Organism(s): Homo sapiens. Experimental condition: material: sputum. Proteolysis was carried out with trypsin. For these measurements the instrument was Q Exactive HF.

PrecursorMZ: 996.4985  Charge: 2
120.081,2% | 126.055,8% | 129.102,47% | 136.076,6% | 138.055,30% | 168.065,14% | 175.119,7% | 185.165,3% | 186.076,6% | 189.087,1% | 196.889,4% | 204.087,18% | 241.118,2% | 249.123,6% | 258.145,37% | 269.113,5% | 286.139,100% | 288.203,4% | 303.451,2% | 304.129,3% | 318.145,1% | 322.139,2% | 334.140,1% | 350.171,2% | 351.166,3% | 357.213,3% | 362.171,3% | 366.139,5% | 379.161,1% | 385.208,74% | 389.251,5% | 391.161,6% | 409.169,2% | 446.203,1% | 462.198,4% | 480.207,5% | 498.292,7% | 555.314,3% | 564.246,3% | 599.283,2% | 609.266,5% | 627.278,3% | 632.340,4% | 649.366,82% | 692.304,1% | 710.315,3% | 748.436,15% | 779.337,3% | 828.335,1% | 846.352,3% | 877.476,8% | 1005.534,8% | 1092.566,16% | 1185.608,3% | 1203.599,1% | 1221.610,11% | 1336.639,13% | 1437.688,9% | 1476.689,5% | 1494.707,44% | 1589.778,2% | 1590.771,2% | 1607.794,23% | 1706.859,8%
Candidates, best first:
1. (cam)-VEVIGTDESQEVPYTIR	medium
2. VE(cam)VIGTDESQEVPYTIR	very low
Same sequence; the site is what is uncertain.
Peak assignments (top candidate):
m/z 286.139: b2+
m/z 649.366: y5+
m/z 385.208: b3+
m/z 129.102: a1+
m/z 1494.707: y13+
m/z 258.145: a2+
m/z 1607.794: y14+
m/z 1092.566: y9+
m/z 748.436: y6+
m/z 1336.639: y11+
m/z 1221.610: y10+
m/z 1437.688: y12+
m/z 1706.859: y15+
m/z 877.476: y7+
m/z 1005.534: y8+
m/z 498.292: b4+
m/z 175.119: y1+
m/z 136.076: imm. Y
m/z 389.251: y3+
m/z 1476.689: y13-H2O+
m/z 632.340: y5-NH3+
m/z 288.203: y2+
m/z 362.171: int(PYT)
m/z 555.314: b5+
m/z 357.213: a3+
m/z 1590.771: y14-NH3+
m/z 1589.778: y14-H2O+
m/z 1203.599: y10-H2O+